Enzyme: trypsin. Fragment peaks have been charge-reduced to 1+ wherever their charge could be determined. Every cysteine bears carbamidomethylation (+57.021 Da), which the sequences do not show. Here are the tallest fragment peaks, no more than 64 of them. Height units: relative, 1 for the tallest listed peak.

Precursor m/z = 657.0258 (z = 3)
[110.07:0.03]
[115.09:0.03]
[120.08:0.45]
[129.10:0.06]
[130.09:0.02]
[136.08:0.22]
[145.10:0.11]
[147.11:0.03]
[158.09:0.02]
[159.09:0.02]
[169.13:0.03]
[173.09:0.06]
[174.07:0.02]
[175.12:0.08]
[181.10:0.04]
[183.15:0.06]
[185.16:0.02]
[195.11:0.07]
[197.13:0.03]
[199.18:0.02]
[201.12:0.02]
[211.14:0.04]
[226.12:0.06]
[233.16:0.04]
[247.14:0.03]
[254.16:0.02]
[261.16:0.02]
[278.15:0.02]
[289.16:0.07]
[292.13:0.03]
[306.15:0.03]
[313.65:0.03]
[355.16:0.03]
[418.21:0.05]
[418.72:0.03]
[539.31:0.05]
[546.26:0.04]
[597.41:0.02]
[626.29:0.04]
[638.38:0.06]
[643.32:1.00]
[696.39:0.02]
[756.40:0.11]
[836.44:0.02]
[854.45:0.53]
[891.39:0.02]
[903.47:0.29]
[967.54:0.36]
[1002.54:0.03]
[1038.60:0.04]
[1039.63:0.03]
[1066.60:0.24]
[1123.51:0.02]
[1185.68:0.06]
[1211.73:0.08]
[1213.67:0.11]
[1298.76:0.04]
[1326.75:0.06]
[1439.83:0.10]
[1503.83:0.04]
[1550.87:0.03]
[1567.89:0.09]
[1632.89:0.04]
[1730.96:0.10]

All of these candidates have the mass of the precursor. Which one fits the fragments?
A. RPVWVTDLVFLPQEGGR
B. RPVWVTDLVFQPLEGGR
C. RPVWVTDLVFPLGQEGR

A, namely RPVWVTDLVFLPQEGGR.

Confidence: confident, 99%
Annotation:
immonium F 120.08
y1-NH3 158.09
immonium W 159.09
PV-CO internal 169.13
y1 175.12
LP-CO internal 183.15
PV internal 197.13
VT internal 201.12
LP internal 211.14
PQ internal 226.12
FL-CO internal 233.16
VF internal 247.14
b2 254.16
FL internal 261.16
y3 289.16
y6-NH3 2+ 313.65
PQE internal 355.16
y4 418.21
b7-H2O 2+ 418.72
b4 539.31
y5 546.26
y6-NH3 626.29
b5 638.38
y6 643.32
y7 756.40
b7-H2O 836.44
b7 854.45
y8 903.47
b8 967.54
y9 1002.54
a9 1038.60
b9 1066.60
a10 1185.68
b10 1213.67
a11 1298.76
b11 1326.75